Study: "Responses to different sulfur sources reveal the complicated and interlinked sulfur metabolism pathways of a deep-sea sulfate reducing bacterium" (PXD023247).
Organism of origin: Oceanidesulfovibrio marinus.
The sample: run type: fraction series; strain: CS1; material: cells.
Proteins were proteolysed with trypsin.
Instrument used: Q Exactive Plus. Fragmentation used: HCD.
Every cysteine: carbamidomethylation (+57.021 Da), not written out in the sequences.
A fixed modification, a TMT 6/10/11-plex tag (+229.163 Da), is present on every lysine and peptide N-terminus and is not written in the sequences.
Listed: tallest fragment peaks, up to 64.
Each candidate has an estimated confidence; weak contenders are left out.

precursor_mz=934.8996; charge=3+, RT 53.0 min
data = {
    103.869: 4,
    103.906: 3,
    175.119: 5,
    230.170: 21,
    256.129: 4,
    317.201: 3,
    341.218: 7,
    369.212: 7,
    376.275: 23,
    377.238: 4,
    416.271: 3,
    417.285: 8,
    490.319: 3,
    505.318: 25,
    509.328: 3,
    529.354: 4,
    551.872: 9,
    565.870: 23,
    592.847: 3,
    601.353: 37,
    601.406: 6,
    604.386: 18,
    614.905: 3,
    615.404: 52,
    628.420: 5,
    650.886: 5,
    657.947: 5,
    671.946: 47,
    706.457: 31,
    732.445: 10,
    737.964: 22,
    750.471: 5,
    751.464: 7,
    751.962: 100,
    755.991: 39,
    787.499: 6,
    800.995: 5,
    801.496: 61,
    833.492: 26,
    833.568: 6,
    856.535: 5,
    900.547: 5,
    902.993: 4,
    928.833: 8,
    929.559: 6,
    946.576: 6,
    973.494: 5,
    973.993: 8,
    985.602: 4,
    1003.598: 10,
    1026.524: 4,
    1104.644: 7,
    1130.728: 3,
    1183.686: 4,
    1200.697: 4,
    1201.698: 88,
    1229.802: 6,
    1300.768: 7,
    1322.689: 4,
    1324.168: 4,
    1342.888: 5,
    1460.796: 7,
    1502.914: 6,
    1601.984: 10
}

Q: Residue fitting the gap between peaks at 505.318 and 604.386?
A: The spacing comes out at 99.068. That corresponds to valine (V), residue mass 99.068.

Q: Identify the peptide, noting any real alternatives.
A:
#1 FVKPSIVICVPTGITQVEK, probability 0.99

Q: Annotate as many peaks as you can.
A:
230.170: intact tag
256.129: int(PTG)
369.212: int(PTGI)
376.275: y1
377.238: b1
417.285: b3++
505.318: y2
509.328: b5++
565.870: b6++
601.353: y9++
604.386: y3
615.404: b7++
650.886: y10++
671.946: b8++
732.445: y4
751.962: b9++
801.496: b10++
833.492: y5
833.568: b3
900.547: b12++
929.559: y6-NH3
946.576: y6
985.602: b14++
1003.598: y7
1104.644: y8
1130.728: b6
1183.686: y9-H2O
1201.698: y9
1229.802: b7
1300.768: y10
1342.888: b8
1460.796: y11
1502.914: b9
1601.984: b10

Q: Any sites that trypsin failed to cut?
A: No site was missed.

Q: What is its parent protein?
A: Cell shape-determining protein MreB (mreB, A0A6P1ZIH9), residues 101 to 119.

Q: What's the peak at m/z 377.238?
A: m/z 377.238 is b1: the first residue (F), charge 1+.

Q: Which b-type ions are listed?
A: b1, b3, b5, b6, b7, b8, b9, b10, b12 and b14.